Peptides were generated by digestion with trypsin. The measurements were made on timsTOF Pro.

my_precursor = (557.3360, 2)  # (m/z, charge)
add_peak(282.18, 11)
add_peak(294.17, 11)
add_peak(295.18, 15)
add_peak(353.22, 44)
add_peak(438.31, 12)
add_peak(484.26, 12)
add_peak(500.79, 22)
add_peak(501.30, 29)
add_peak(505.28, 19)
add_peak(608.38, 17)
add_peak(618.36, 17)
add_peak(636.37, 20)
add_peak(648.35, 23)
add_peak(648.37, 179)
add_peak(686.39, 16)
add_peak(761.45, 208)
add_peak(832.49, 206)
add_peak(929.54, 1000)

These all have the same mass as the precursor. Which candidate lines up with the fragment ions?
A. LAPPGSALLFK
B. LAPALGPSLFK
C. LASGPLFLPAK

B (LAPALGPSLFK). Count of matched b and y ions: 3 for A, 6 for B and 3 for C.

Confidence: secure
Ion assignments: 353.22: b4, 500.79: y10^2+, 648.37: y6, 761.45: y7, 832.49: y8, 929.54: y9